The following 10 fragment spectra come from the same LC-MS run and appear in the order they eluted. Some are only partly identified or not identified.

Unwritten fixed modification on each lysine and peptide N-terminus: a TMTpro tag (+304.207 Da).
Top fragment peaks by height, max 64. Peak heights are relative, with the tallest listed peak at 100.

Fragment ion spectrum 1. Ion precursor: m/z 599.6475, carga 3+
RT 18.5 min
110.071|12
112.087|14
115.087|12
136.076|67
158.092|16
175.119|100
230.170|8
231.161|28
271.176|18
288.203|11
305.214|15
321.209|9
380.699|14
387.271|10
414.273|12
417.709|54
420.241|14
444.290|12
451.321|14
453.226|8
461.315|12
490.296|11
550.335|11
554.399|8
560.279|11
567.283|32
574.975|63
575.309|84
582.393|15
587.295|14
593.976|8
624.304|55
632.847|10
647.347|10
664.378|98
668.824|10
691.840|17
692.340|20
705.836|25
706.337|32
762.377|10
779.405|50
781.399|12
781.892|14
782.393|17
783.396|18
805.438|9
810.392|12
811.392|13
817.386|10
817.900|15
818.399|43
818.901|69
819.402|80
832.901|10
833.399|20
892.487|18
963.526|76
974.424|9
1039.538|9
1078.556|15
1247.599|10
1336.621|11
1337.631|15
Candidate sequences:
1) RM[Oxidation]E[Dehydrated]DALDNYVIR: moderate
2) RM[Oxidation]ED[Dehydrated]ALDNYVIR: very weak
From protein: Propionyl-CoA carboxylase alpha chain, mitochondrial (Pcca, Q91ZA3); Precursor neutral mass: 1795.921 Da
Explained peaks (top candidate): immonium R-17 at 112.087 | immonium Y at 136.076 | y1-17 at 158.092 | y1 at 175.119 | b1(2+) at 231.161 | y2-17 at 271.176 | y2 at 288.203 | tag ion at 305.214 | y3 at 387.271 | b4(2+) at 417.709 | b5(2+) at 453.226 | b1 at 461.315 | y4 at 550.335 | b7(2+) at 567.283 | precursor-17(3+) at 593.976 | b8(2+) at 624.304 | y5-17 at 647.347 | y5 at 664.378 | b9(2+) at 705.836 | b9(2+) iso1 at 706.337 | y6-17 at 762.377 | y6 at 779.405 | b4-17 at 817.386 | y7 at 892.487 | y8 at 963.526 | y9 at 1078.556 | b8 at 1247.599 | y11 at 1336.621 | y11 iso1 at 1337.631

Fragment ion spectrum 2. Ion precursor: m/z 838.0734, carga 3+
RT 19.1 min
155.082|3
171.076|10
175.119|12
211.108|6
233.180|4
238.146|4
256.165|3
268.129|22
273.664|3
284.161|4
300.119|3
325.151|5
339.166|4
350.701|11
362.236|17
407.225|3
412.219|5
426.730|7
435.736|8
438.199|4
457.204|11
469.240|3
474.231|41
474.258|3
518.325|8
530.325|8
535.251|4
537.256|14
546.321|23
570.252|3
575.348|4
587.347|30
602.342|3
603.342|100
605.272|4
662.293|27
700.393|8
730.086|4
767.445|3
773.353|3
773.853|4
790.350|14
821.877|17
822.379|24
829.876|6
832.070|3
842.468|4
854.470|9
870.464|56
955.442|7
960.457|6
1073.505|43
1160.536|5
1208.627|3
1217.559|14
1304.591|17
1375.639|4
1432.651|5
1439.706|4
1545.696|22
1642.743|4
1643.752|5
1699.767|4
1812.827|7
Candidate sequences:
1) GP[Oxidation]AGPP[Oxidation]GPP[Oxidation]GASGSP[Oxidation]GLQGMP[Oxidation]GER: moderate
Precursor neutral mass: 2511.198 Da
Explained peaks: GP internal at 155.082 | P[Oxidation]G internal at 171.076 | y1 at 175.119 | PP[Oxidation] internal at 211.108 | GPP[Oxidation] internal at 268.129 | P[Oxidation]GL internal at 284.161 | P[Oxidation]GE internal at 300.119 | GPP[Oxidation]G internal at 325.151 | P[Oxidation]AGP internal at 339.166 | b1 at 362.236 | P[Oxidation]GLQ internal at 412.219 | P[Oxidation]GPP[Oxidation]G internal at 438.199 | y4-17 at 457.204 | P[Oxidation]GLQG internal at 469.240 | y4 at 474.231 | a3 at 518.325 | PP[Oxidation]GPP[Oxidation]G internal at 535.251 | y10(2+) at 537.256 | b3 at 546.321 | a4 at 575.348 | b4 at 603.342 | y5 at 605.272 | y6 at 662.293 | b5 at 700.393 | y16(2+) at 773.353 | y16(2+) iso1 at 773.853 | y7 at 790.350 | y17(2+) at 821.877 | y17(2+) iso1 at 822.379 | precursor-18(3+) at 832.070 | a7 at 842.468 | b7 at 870.464 | y20(2+) at 955.442 | y9 at 960.457 | y10 at 1073.505 | y11 at 1160.536 | b11 at 1208.627 | y12 at 1217.559 | y13 at 1304.591 | y14 at 1375.639 | y15 at 1432.651 | b14 at 1439.706 | y16 at 1545.696 | y17 at 1642.743 | y17 iso1 at 1643.752 | y18 at 1699.767 | y19 at 1812.827

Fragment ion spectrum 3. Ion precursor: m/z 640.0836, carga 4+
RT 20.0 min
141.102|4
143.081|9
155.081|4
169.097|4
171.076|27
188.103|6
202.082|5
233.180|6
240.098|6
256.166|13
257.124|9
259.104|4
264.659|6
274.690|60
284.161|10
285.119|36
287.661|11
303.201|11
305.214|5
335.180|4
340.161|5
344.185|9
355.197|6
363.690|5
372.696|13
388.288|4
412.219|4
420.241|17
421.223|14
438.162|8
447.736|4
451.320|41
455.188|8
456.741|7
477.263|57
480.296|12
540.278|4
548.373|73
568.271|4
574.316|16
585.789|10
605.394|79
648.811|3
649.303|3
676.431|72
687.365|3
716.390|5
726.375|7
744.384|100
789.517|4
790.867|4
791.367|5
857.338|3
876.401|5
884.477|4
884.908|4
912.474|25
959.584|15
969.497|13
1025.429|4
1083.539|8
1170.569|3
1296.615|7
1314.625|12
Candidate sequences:
1) DGPP[Oxidation]GPAGNSGSP[Oxidation]GNP[Oxidation]GIAGPK: moderate
Precursor neutral mass: 2556.305 Da
Explained peaks: PA-28 internal at 141.102 | P[Oxidation]G-28 internal at 143.081 | GP internal at 155.081 | PA internal at 169.097 | P[Oxidation]G internal at 171.076 | NS internal at 202.082 | GNS internal at 259.104 | y2(2+) at 274.690 | P[Oxidation]GI internal at 284.161 | P[Oxidation]GN internal at 285.119 | y3(2+) at 303.201 | tag ion at 305.214 | PAGN internal at 340.161 | P[Oxidation]GIA internal at 355.197 | P[Oxidation]GIAG internal at 412.219 | b1 at 420.241 | y1 at 451.320 | P[Oxidation]GNP[Oxidation]G internal at 455.188 | b2 at 477.263 | y7(2+) at 480.296 | y2 at 548.373 | P[Oxidation]GNP[Oxidation]GI internal at 568.271 | b3 at 574.316 | y3 at 605.394 | y4 at 676.431 | b4 at 687.365 | a5 at 716.390 | b5-18 at 726.375 | b5 at 744.384 | y5 at 789.517 | a7 at 884.477 | b7 at 912.474 | y7 at 959.584 | b8 at 969.497 | b9 at 1083.539 | b10 at 1170.569 | b12-18 at 1296.615 | b12 at 1314.625

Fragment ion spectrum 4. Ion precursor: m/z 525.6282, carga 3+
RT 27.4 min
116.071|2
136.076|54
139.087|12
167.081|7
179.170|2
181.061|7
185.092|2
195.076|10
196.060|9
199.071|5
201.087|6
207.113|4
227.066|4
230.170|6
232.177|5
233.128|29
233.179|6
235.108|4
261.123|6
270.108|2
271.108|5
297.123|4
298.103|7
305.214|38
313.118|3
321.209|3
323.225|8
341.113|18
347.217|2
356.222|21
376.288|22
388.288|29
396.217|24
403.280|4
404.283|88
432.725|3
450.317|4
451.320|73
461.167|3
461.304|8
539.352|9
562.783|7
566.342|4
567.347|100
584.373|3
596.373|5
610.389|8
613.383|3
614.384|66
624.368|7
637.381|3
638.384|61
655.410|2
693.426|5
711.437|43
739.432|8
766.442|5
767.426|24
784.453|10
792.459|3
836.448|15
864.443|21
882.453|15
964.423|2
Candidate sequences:
1) VYAED[Dehydrated]PYK: strong
Bonds covered: 7 of 7; From protein: Propionyl-CoA carboxylase alpha chain, mitochondrial (Pcca, Q91ZA3); Precursor neutral mass: 1573.863 Da; Stretches of unproven order: none
Explained peaks: immonium Y at 136.076 | D[Dehydrated]P-28 internal at 167.081 | D[Dehydrated]P internal at 195.076 | ED[Dehydrated]-28 internal at 199.071 | AE internal at 201.087 | YA-28 internal at 207.113 | ED[Dehydrated] internal at 227.066 | PY-28 internal at 233.128 | YA internal at 235.108 | PY internal at 261.123 | AED[Dehydrated] internal at 298.103 | tag ion at 305.214 | y3(2+) at 356.222 | a1 at 376.288 | y4-17(2+) at 396.217 | b1 at 404.283 | y1 at 451.320 | YAED[Dehydrated] internal at 461.167 | a2 at 539.352 | b2 at 567.347 | y2-18 at 596.373 | a3 at 610.389 | y2 at 614.384 | b3 at 638.384 | y3-18 at 693.426 | y3 at 711.437 | a4 at 739.432 | b4 at 767.426 | a5 at 836.448 | b5 at 864.443

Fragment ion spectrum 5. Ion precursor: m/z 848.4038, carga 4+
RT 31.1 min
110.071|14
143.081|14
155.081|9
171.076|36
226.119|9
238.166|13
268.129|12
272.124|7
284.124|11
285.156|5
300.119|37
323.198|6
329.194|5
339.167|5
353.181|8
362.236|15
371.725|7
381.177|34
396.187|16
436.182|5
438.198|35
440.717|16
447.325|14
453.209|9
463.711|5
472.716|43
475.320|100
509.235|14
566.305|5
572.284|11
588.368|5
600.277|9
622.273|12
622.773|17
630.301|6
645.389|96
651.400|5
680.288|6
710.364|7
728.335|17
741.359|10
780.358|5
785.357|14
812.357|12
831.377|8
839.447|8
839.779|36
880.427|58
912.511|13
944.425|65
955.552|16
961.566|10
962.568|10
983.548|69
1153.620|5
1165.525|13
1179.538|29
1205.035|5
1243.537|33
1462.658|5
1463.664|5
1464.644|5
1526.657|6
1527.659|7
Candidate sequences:
1) GLP[Oxidation]GPP[Oxidation]GAP[Oxidation]GPQGFQGPPGEP[Oxidation]GEP[Oxidation]GGSGPM[Oxidation]GPR: very weak
2) GLP[Oxidation]GPP[Oxidation]GAP[Oxidation]GPQGFQGPPGEP[Oxidation]GEP[Oxidation]GGSGP[Oxidation]MGPR: very weak
Precursor neutral mass: 3389.586 Da
Explained peaks (top candidate): P[Oxidation]G-28 internal at 143.081 | GP internal at 155.081 | P[Oxidation]G internal at 171.076 | PQ internal at 226.119 | P[Oxidation]GP internal at 268.129 | PGE internal at 284.124 | GEP[Oxidation] internal at 300.119 | y3 at 329.194 | PP[Oxidation]GA internal at 339.167 | b1 at 362.236 | P[Oxidation]GPP[Oxidation] internal at 381.177 | P[Oxidation]GPQ internal at 396.187 | P[Oxidation]GPP[Oxidation]G internal at 438.198 | y10-64(2+) at 440.717 | a2 at 447.325 | P[Oxidation]GPQG internal at 453.209 | y10-18(2+) at 463.711 | y10(2+) at 472.716 | b2 at 475.320 | P[Oxidation]GPP[Oxidation]GA internal at 509.235 | y6-64 at 566.305 | b3 at 588.368 | P[Oxidation]GPQGF internal at 600.277 | y13(2+) at 622.273 | y13(2+) iso1 at 622.773 | y6 at 630.301 | b4 at 645.389 | y17-64(2+) at 780.358 | y17(2+) at 812.357 | y9 at 831.377 | y10-64 at 880.427 | b7 at 912.511 | y10 at 944.425 | a8 at 955.552 | b8 at 983.548 | b10 at 1153.620 | y13-64 at 1179.538 | y13 at 1243.537 | y16-64 at 1462.658 | y16-64 iso1 at 1463.664 | y16 at 1526.657 | y16 iso1 at 1527.659

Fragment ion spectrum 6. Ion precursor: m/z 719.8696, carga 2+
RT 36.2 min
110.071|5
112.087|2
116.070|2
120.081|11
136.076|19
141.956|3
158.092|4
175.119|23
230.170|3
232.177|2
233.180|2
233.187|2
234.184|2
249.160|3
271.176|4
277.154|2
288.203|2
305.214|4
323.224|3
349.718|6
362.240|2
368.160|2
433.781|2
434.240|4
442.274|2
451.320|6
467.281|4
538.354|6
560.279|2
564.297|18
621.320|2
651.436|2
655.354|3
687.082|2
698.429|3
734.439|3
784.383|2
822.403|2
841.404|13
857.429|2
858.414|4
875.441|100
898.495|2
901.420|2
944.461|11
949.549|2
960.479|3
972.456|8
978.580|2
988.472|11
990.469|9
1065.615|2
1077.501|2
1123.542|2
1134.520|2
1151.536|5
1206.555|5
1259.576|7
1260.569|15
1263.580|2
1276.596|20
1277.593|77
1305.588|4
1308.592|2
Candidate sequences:
1) GSN[Deamidated]GYGFYLR: very strong
Bonds covered: 9 of 9; From protein: Na(+)/H(+) exchange regulatory cofactor NHE-RF3 (Pdzk1, Q9JIL4); Precursor neutral mass: 1437.725 Da; Stretches of unproven order: none
Explained peaks: immonium R-17 at 112.087 | immonium F at 120.081 | immonium Y at 136.076 | y1-17 at 158.092 | y1 at 175.119 | YL-28 internal at 249.160 | y2-17 at 271.176 | YL internal at 277.154 | y2 at 288.203 | tag ion at 305.214 | b1 at 362.240 | YGF internal at 368.160 | y3-17 at 434.240 | b3 at 564.297 | b4 at 621.320 | y5 at 655.354 | b5 at 784.383 | b6 at 841.404 | y7-17 at 858.414 | y7 at 875.441 | a7 at 960.479 | b7 at 988.472 | y8 at 990.469 | y9 at 1077.501 | a8 at 1123.542 | b8-17 at 1134.520 | b8 at 1151.536

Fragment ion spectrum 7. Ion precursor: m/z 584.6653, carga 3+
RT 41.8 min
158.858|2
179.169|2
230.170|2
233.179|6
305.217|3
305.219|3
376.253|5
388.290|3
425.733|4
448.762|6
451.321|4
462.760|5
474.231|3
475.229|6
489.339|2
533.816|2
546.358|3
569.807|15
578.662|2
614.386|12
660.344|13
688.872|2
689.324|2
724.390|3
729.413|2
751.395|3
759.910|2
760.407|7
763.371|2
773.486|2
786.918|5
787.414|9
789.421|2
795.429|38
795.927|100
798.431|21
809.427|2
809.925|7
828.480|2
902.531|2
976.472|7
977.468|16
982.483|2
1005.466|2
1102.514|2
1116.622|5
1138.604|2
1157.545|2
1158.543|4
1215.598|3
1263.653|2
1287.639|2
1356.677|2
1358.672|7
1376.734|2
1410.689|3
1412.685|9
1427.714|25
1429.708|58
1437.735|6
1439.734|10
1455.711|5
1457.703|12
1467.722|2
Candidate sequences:
1) ALGLNEVDYK plus a sodium ion in place of a proton (+21.982 Da), site not determined: weak
Precursor neutral mass: 1750.974 Da
Explained peaks: tag ion at 305.217 | b1 at 376.253 | y1 at 451.321 | b2 at 489.339 | b3 at 546.358 | precursor-18(3+) at 578.662 | y2 at 614.386 | y9(2+) at 688.872 | y3 at 729.413 | b5 at 773.486 | y4 at 828.480 | b8 at 1138.604 | y8 at 1263.653 | y9 at 1376.734

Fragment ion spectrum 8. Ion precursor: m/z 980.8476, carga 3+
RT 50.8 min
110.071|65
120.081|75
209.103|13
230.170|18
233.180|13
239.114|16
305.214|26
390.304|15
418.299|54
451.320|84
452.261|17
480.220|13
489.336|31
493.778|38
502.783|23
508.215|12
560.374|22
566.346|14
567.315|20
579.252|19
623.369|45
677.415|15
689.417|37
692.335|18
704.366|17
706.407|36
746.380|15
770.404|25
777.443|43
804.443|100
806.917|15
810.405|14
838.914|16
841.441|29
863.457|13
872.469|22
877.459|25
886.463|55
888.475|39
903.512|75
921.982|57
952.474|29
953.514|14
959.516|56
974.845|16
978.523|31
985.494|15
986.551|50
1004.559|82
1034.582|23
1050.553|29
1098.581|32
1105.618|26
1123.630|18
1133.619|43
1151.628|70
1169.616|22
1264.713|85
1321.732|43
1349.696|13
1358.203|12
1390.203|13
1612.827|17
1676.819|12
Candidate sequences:
1) LAAEDVTFIGPDTHAIQAM[Dioxidation]GDK: strong
Bonds covered: 17 of 21; From protein: Propionyl-CoA carboxylase alpha chain, mitochondrial (Pcca, Q91ZA3); Precursor neutral mass: 2939.521 Da; Stretches of unproven order: P11-D12, T13-H14, Q17-M19
Explained peaks: immonium H at 110.071 | immonium F at 120.081 | HA internal at 209.103 | TH internal at 239.114 | tag ion at 305.214 | a1 at 390.304 | b1 at 418.299 | y1 at 451.320 | b2 at 489.336 | b3 at 560.374 | y2 at 566.346 | y3 at 623.369 | b4 at 689.417 | y10(2+) at 704.366 | b5 at 804.443 | y12(2+) at 810.405 | y13(2+) at 838.914 | b14-18(2+) at 877.459 | b14(2+) at 886.463 | b6 at 903.512 | b15(2+) at 921.982 | precursor-18(3+) at 974.845 | b16(2+) at 978.523 | y6 at 985.494 | b7-18 at 986.551 | b7 at 1004.559 | y7 at 1098.581 | a8 at 1123.630 | b8-18 at 1133.619 | b8 at 1151.628 | y8 at 1169.616 | b9 at 1264.713 | b10 at 1321.732 | y13 at 1676.819

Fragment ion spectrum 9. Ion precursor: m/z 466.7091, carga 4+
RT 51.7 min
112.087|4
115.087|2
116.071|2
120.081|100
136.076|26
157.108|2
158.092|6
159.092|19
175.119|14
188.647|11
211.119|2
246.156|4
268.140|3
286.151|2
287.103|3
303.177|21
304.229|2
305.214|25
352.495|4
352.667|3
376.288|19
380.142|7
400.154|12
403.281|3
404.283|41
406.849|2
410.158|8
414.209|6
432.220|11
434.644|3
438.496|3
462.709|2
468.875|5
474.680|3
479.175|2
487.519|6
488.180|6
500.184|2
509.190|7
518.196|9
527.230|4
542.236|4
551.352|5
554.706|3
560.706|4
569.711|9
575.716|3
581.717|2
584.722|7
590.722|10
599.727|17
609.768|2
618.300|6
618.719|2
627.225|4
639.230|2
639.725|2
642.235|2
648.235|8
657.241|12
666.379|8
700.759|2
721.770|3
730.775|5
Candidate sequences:
1) VFDYSEYWEGAR + a calcium ion in place of two protons (+37.947 Da) (site open): strong
Precursor neutral mass: 1862.807 Da
Explained peaks: immonium R-17 at 112.087 | immonium F at 120.081 | immonium Y at 136.076 | y1-18 at 157.108 | y1-17 at 158.092 | immonium W at 159.092 | y1 at 175.119 | y2 at 246.156 | y3-17 at 286.151 | y3 at 303.177 | tag ion at 305.214 | a1 at 376.288 | b1 at 404.283 | y4-18 at 414.209 | y4 at 432.220 | y7(2+) at 474.680 | y8-18(2+) at 509.190 | y8(2+) at 518.196 | b2 at 551.352 | y9-18(2+) at 590.722 | y9(2+) at 599.727 | y5 at 618.300 | y10-18(2+) at 648.235 | y10(2+) at 657.241 | b3 at 666.379 | y11-18(2+) at 721.770 | y11(2+) at 730.775

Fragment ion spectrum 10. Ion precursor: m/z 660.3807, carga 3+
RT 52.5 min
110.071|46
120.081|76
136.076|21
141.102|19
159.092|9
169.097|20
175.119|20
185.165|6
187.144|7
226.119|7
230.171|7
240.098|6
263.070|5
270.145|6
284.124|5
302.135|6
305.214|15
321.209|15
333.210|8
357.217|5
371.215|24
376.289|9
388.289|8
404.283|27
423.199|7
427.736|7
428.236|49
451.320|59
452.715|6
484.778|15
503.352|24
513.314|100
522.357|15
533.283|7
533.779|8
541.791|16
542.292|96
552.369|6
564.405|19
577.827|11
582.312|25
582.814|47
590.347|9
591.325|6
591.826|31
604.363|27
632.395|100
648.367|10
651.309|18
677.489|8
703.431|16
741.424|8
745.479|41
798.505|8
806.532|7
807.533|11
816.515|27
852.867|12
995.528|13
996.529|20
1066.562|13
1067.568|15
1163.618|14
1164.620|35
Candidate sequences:
1) VVEIAPATH[Oxidation]LDPQLR: moderate
Precursor neutral mass: 1978.120 Da
Explained peaks: immonium H at 110.071 | y1 at 175.119 | PAT internal at 270.145 | tag ion at 305.214 | y6(2+) at 371.215 | a1 at 376.289 | b1 at 404.283 | PATH[Oxidation] internal at 423.199 | b2 at 503.352 | y4 at 513.314 | y10(2+) at 582.312 | b3 at 632.395 | PATH[Oxidation]LD internal at 651.309 | y6 at 741.424 | b4 at 745.479 | b5-18 at 798.505 | b5 at 816.515 | y8 at 995.528 | y9 at 1066.562 | y9 iso1 at 1067.568 | y10 at 1163.618

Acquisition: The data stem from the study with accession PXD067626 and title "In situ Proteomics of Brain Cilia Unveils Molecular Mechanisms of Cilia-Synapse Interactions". The biological material was derived from Mus musculus. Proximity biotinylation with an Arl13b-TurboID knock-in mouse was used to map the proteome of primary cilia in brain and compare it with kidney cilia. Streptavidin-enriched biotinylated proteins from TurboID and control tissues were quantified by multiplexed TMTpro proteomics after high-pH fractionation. The enzyme used for digestion was trypsin. Fragmentation used: HCD.